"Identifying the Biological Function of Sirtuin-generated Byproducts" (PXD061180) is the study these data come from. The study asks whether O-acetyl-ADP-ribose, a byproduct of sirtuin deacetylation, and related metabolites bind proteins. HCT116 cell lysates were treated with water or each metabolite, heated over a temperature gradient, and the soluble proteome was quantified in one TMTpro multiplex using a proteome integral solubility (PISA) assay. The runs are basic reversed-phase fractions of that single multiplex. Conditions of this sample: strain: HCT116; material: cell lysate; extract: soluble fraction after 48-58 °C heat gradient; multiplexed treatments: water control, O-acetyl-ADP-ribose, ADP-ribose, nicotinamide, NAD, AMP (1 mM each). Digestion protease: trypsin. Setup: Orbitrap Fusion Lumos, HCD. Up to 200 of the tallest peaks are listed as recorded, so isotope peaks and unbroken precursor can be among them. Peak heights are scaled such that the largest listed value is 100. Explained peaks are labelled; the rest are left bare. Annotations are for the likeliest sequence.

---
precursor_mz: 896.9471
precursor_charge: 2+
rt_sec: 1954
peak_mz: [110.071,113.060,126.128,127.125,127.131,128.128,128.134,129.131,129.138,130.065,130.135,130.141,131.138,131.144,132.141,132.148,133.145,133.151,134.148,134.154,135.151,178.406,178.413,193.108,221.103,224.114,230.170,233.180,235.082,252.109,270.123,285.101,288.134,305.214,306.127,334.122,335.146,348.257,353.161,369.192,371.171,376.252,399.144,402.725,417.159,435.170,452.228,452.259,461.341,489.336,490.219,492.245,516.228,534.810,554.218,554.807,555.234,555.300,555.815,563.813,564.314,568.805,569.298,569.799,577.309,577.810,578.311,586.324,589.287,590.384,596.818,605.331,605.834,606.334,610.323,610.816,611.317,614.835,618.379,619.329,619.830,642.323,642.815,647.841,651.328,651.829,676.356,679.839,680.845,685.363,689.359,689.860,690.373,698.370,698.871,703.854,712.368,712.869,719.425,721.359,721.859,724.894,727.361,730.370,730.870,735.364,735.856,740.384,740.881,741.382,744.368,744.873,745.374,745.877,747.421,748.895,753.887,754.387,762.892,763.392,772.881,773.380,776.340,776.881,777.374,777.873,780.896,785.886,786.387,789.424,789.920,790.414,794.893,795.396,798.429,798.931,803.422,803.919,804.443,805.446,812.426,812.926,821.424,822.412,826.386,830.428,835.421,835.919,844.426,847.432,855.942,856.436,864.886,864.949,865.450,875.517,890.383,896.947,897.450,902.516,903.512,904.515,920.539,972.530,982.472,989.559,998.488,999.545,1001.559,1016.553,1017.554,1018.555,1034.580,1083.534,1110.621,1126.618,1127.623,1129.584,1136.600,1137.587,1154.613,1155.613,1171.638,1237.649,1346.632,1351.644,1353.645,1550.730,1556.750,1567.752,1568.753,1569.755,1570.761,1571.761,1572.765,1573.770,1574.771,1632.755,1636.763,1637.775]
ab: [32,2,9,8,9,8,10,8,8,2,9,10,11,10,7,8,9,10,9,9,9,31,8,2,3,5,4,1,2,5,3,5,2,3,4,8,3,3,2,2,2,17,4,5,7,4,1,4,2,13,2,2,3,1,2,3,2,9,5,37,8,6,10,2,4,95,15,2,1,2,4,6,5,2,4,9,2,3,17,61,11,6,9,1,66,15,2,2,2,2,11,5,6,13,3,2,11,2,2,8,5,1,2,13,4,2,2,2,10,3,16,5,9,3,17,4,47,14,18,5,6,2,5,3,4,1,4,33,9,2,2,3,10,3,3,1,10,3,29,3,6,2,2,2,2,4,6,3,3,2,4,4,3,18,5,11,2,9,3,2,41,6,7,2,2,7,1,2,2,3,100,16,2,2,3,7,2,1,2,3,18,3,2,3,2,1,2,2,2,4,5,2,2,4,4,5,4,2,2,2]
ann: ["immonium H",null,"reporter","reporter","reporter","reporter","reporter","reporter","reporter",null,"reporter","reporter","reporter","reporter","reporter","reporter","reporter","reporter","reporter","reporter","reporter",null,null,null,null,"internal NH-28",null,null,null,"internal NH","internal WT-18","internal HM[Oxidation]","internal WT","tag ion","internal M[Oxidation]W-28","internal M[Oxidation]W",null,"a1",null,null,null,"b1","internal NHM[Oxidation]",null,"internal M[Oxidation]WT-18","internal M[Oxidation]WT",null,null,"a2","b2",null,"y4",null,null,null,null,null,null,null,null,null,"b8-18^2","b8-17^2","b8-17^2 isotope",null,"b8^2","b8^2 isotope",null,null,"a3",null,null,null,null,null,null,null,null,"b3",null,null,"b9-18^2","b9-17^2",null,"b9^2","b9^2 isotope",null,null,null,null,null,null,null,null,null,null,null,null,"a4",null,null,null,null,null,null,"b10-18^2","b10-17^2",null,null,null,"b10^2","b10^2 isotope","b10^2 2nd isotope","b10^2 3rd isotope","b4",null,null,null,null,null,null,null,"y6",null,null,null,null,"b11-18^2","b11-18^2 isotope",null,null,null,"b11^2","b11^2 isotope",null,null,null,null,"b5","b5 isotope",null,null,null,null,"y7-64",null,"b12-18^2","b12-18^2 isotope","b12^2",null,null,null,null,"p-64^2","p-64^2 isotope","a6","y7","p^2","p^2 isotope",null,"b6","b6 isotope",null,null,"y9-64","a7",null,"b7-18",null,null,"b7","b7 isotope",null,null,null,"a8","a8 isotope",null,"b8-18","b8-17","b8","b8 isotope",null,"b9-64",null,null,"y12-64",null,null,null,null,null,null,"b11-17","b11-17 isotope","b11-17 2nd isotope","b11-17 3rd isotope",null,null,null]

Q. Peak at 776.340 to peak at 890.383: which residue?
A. The gap amounts to 114.043; the matching residue is asparagine (N) at residue mass 114.043.

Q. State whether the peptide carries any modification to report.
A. Modified: yes (a TMTpro tag on the N-terminus and oxidation on M9).

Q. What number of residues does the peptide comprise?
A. 13 residues.

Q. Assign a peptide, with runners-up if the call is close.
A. [TMTpro]-AIEEGVNHM[Oxidation]WTVS
Posterior probability: 0.99
Lower-ranked matches: none close

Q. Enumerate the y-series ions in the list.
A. y4, y6 and y7.

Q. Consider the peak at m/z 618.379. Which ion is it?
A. The ion b3 accounts for m/z 618.379: the first 3 residues (AIE), charge 1+.